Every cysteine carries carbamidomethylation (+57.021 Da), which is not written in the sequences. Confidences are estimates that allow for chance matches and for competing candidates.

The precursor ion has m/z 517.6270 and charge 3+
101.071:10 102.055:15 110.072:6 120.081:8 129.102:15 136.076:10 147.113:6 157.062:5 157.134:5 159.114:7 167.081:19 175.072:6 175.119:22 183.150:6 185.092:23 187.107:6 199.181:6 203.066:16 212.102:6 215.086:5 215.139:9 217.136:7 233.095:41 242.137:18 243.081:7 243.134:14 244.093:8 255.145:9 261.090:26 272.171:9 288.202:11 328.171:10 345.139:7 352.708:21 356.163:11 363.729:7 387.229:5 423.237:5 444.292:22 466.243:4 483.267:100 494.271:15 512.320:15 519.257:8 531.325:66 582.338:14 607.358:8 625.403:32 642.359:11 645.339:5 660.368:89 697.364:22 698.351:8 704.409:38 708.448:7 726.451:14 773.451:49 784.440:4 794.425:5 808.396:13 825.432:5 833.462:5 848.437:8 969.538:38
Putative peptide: IREILTQDVPNPR, 99%
Modifications: none | Monoisotopic mass: 1549.8576 Da | Precursor error: +1.0 ppm | Intensity explained: 35% | Neutral mass: 1549.859 Da | Residues the ladder does not order: I1-I4, P10-N11
Marked peaks:
101.071,immonium Q
102.055,immonium E
175.119,y1
242.137,y4²⁺
255.145,y2-NH3
272.171,y2
345.139,int TQD
363.729,b6²⁺
466.243,y4-NH3
483.267,y4
512.320,b4
582.338,y5
625.403,b5
697.364,y6
708.448,b6-H2O
726.451,b6
808.396,y7-NH3
969.538,b8
Likely also present: EMIESGVIR/2 at m/z 517.27, with b2 261.090, y2 288.202, y4 444.292, y5 531.325, y6 660.368, y7 773.451

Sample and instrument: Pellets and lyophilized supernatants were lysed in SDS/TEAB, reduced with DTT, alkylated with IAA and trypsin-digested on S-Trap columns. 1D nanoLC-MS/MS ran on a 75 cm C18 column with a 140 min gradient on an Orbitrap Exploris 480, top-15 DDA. The peptides come from proteins digested with trypsin. MS2 spectra: HCD, acquired on Orbitrap Exploris 480.